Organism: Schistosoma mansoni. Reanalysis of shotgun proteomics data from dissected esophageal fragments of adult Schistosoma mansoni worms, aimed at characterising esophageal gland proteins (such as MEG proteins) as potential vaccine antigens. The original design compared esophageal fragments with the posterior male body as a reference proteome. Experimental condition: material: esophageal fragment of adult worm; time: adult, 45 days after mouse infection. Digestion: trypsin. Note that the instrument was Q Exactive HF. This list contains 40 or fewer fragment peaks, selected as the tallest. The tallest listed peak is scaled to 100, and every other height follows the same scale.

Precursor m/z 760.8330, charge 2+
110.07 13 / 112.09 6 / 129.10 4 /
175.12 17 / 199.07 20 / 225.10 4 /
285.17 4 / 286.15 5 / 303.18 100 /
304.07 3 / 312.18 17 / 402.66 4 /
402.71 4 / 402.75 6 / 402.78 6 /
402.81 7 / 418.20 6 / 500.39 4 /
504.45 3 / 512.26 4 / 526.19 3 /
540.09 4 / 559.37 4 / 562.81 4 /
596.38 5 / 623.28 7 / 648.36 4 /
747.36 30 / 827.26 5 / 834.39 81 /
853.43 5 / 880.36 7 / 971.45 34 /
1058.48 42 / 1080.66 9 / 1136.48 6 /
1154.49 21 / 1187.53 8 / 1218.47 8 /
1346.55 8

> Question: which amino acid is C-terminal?
R, arginine.

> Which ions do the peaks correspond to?
110.07 is Imm-H | 112.09 is Imm-R-NH3 | 175.12 is y1 | 225.10 is int SH | 285.17 is y2-H2O | 286.15 is y2-NH3 | 303.18 is y2 | 418.20 is y3 | 747.36 is y6 | 834.39 is y7 | 971.45 is y8 | 1058.48 is y9 | 1154.49 is b11-CH4SO | 1187.53 is y10 | 1218.47 is b11 | 1346.55 is b12

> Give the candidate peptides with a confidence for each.
1. VSM(+15.99)ESHSSLEDQR (confidence 0.99)

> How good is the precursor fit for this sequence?
By calculation the m/z is 760.8359, which means an error of -3.8 ppm.

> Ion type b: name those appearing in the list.
b11 and b12.

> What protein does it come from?
Putative alpha-actinin (G4VBW4), residues 655 to 667.

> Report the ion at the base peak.
It is y2 at m/z 303.18: the last 2 residues (QR), charge 1+.